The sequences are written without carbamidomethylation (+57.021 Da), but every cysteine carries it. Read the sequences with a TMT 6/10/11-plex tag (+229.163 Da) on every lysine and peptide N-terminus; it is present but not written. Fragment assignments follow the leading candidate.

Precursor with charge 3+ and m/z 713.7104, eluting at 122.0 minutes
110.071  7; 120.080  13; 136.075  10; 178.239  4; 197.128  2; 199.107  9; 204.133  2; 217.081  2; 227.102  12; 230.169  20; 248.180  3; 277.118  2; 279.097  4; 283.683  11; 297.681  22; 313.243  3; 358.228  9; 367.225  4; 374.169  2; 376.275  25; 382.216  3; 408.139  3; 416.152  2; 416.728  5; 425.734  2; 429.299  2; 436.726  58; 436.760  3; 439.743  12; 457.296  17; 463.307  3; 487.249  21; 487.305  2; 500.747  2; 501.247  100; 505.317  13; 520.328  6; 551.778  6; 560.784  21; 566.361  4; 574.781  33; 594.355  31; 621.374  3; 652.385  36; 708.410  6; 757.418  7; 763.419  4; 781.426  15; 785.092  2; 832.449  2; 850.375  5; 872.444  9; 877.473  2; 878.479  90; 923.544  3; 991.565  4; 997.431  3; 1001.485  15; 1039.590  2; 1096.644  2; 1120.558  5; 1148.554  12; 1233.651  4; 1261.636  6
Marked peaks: 376.275 [y_1 +K]; 505.317 [y_2 +E]; 652.385 [y_3 +F]; 781.426 [y_4 +E]; 878.479 [y_5 +P]; 439.743 [y_5^2]; 991.565 [y_6 +I]; 358.228 [b_1 +Q]; 457.296 [b_2 +V]; 594.355 [b_3 +H]; 297.681 [b_3^2]; 757.418 [b_4 +Y]; 872.444 [b_5 +D]; 436.726 [b_5^2]; 1001.485 [b_6 +E]; 501.247 [b_6^2]; 1148.554 [b_7 +F]; 574.781 [b_7^2]; 1261.636 [b_8 +I]; 487.305 [y_2-H2O]; 763.419 [y_4-H2O]; 382.216 [y_4-H2O^2]; 429.299 [a_2]; 566.361 [a_3]; 1120.558 [a_7]; 1233.651 [a_8]; 199.107 [int. PE-CO]; 227.102 [int. PE]; 277.118 [int. EF]; 279.097 [int. YD]; 374.169 [int. PEF]; 408.139 [int. YDE]; 416.152 [int. HYD]; 110.071 [H immonium]; 120.080 [F immonium]; 136.075 [Y immonium]; 230.169 [tag ion]
Peptide candidates:
1. QVHYDEFIPEFEK, secure, 99%
Mods: only the fixed ones
Formula: C95[13C]8H149N19[15N]2O28
Mass error: +0.2 ppm
Explained intensity: 83%
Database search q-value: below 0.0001
Protein's organism: Felis catus

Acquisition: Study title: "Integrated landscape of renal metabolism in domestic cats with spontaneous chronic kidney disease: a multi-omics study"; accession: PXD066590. The sample was obtained from Felis catus. Proteolysis was carried out with trypsin. The mass spectrometer was Orbitrap Fusion Lumos.